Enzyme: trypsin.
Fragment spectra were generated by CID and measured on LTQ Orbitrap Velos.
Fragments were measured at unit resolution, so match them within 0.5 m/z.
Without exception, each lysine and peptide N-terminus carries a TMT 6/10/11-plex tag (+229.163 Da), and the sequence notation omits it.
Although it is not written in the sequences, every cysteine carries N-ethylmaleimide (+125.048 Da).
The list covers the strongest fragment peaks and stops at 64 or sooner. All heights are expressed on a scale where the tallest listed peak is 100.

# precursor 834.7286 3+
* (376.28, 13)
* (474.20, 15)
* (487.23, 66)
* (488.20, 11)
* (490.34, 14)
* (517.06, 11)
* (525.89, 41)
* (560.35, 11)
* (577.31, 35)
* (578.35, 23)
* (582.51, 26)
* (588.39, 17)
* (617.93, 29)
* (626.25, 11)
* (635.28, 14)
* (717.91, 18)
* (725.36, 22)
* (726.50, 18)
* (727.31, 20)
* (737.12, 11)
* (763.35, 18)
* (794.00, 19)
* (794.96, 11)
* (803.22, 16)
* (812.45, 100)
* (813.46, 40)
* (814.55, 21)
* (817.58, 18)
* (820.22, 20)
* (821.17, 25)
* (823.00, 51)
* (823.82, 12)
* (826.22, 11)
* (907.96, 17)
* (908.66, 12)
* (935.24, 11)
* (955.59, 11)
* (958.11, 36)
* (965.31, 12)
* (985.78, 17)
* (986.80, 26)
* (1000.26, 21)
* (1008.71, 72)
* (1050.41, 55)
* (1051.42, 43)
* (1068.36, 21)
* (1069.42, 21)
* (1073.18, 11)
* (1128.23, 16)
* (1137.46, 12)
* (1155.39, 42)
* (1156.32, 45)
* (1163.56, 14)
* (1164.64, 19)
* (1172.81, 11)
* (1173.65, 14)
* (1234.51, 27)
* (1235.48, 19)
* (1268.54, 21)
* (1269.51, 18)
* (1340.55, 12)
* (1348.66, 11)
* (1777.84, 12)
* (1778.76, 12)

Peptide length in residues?
It has 19 residues.

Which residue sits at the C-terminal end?
Arginine (R)

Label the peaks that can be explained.
b(15) 2+ 1008.71, y(4) 487.23, b(7) 1050.41, b(12)-H2O 2+ 823.00, b(7) iso1 1051.42, y(9) 1155.39, b(7) 2+ 525.89, b(14) 2+ 958.11, b(3) 577.31, b(9) 2+ 617.93, b(9) 1234.51, y(6) 725.36, y(10) 1268.54, y(8) 1068.36, y(12) 2+ 727.31, b(9) iso1 1235.48, b(18) 2+ 1164.64, y(10) iso1 1269.51, b(11) 2+ or y(12)-H2O 2+ 717.91, y(5) 588.39, b(2) 490.34, y(10) 2+ 635.28, b(8) 1163.56, b(13) iso1 1778.76, y(9)-H2O 1137.46, b(13) 1777.84, y(4) iso1 488.20

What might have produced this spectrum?
1) EMSPFNDLALSCDHTPNTR [0.99]